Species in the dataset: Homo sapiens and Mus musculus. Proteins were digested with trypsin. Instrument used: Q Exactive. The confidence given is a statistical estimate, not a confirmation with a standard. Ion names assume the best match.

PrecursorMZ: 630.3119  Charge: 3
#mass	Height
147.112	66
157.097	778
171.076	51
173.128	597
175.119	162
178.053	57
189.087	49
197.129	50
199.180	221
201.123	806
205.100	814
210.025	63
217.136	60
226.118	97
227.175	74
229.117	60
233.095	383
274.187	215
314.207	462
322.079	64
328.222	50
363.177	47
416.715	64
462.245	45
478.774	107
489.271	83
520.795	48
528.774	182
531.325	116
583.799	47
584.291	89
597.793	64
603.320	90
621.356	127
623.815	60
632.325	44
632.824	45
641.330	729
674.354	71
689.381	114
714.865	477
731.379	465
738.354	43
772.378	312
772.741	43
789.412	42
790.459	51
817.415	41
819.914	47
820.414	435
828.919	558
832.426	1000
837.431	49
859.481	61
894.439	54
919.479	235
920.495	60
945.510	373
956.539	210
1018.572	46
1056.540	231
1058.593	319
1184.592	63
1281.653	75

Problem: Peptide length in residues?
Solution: 16 residues.

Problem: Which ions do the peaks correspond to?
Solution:
  175.12 y(1)+ +R
  274.19 y(2)+ +V
  531.33 y(4)+ +KE
  820.41 y(7)+ +SSD
  919.48 y(8)+ +V
  1056.54 y(9)+ +H
  528.77 y(9)++
  1184.59 y(10)+ +Q
  1281.65 y(11)+ +P
  641.33 y(11)++
  714.87 y(12)++ +F
  772.38 y(13)++ +D
  828.92 y(14)++ +L
  894.44 y(15)++ +M
  233.10 b(2)+ +TM
  583.80 y(10)-H2O++
  584.29 y(10)-NH3++
  632.33 y(11)-H2O++
  819.91 y(14)-H2O++
  205.10 a(2)+
  226.12 int PQ
  229.12 int LD
  363.18 int PQH
  462.25 int PQHV
  632.82 y(11)-H2O++ isotope

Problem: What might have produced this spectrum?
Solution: TMLDFPQHVSSDKEVR
P(correct): 0.99
Next best: none close
Probable co-eluting peptide: TVLITGANSGLGR (2+, m/z 629.86): b(2)+ 201.12, b(3)+ 314.21, y(6)+ 603.32, y(7)+ 674.35, y(8)+ 731.38, y(9)+ 832.43, y(10)+ 945.51, y(11)+ 1058.59